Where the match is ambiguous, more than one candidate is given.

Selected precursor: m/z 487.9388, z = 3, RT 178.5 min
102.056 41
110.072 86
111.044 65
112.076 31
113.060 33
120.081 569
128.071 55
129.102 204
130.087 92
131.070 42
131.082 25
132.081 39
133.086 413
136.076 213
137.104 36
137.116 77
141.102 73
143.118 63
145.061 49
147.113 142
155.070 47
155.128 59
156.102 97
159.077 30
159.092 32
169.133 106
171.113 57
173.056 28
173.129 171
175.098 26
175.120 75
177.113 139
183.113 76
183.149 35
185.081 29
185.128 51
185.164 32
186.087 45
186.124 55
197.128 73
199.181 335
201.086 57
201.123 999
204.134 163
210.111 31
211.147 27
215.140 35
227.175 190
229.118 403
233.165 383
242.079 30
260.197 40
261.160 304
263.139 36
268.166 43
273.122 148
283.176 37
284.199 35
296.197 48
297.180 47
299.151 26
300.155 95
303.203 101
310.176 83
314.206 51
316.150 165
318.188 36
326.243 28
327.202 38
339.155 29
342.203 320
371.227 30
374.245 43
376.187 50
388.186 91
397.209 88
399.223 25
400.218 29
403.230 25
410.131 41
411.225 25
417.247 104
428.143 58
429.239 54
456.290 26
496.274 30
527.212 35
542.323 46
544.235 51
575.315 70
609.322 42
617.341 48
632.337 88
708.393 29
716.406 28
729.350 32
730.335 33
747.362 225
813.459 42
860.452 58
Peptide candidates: {"DIIFLLDGSANVGK": "confident"}
Calculated mass: 1460.7875 Da
Precursor mass error: +4.8 ppm
Cleavages seen: 10 of 13
Species: Homo sapiens
Measured neutral mass: 1460.795 Da
Interpreted peaks: a2 201.12, Imm-F 120.08, b2 229.12, b3 342.20, y8 747.36, y1-18 129.10, y2 204.13, y1 147.11, y4 417.25, y3 303.20, y1-17 130.09, y7 632.34, y6 575.32, y9 860.45, y2-18 186.12, a3 314.21, y12^2 617.34, int. IIF 374.25, y8-17 730.34, y8-18 729.35, y4-17 400.22, int. LLDG 399.22

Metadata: The sample is from Homo sapiens. Deep proteomic profiling of 40 formalin-fixed paraffin-embedded breast tumours of three subtypes (oestrogen/progesterone receptor positive, Her2 positive and triple negative) to find subtype-specific protein networks and a predictive protein signature. Each tumour was spiked with a heavy-labelled super-SILAC mix of breast cell lines and fractionated into about six peptide fractions. The super-SILAC mix was also run alone. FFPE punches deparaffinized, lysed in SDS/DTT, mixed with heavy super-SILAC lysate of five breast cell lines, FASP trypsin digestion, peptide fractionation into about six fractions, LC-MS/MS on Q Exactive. Experimental condition: material: breast tumour tissue (FFPE) spiked with super-SILAC mix. The proteins underwent trypsin digestion. Note that fragmentation was by HCD.